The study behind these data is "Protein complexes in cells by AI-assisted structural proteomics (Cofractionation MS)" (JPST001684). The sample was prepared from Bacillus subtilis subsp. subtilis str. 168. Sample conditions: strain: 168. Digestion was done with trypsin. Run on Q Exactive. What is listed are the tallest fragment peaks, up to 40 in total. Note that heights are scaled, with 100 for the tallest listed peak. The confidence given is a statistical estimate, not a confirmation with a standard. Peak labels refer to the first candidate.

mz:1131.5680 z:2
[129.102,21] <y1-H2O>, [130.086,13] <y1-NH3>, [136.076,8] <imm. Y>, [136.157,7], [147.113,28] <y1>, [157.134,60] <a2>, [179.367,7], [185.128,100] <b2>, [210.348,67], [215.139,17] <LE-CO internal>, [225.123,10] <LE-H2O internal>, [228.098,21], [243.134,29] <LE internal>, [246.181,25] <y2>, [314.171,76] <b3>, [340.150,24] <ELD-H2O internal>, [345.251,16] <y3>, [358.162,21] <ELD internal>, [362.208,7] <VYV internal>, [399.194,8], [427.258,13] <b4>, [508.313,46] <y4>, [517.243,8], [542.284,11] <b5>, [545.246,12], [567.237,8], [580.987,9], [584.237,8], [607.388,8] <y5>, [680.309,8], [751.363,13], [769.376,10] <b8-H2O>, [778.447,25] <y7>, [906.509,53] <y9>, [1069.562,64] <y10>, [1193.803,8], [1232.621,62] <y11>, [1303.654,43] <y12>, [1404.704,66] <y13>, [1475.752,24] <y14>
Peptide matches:
1. ALELDSSAATAYYGAGNVYVVK (0.99)
Mods: none
Molecular formula: C102H156N24O34
Calculated monoisotopic mass: 2261.1216 Da
Explained intensity: 83%
Measured neutral mass: 2261.121 Da